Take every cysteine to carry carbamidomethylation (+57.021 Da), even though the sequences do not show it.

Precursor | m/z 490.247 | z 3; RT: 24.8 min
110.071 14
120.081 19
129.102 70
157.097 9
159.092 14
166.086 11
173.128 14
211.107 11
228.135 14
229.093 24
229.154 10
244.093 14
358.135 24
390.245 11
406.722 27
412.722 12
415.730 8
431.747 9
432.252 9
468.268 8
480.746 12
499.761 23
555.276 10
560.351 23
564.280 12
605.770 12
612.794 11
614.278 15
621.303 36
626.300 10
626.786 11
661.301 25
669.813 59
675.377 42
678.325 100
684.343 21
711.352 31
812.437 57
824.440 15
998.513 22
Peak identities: 390.245 [y3+ +SRK] | 560.351 [y5+ +AV] | 675.377 [y6+ +D] | 812.437 [y7+ +H] | 406.722 [y7++] | 998.513 [y8+ +W] | 499.761 [y8++] | 564.280 [y9++ +E] | 621.303 [y10++ +N] | 678.325 [y11++ +N] | 228.135 [b2+ +IN] | 129.102 [y1-H2O+] | 555.276 [y9-H2O++] | 612.794 [y10-NH3++] | 669.813 [y11-NH3++] | 211.107 [b2-NH3+] | 229.093 [int NN] | 244.093 [int NE] | 358.135 [int NNE] | 110.071 [H immonium] | 159.092 [W immonium]
Peptide candidates:
#1 INNEWHDAVSRK | 99%
Molecular formula: C63H97N21O20 | Calculated monoisotopic mass: 1467.7219 Da | Protein: Aldehyde dehydrogenase, mitochondrial (ALDH2, P05091) | Residues: 41-52 | Organism: Homo sapiens | Observed mass: 1467.719 Da

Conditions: Sample origin: Homo sapiens. Fragmentation by HCD.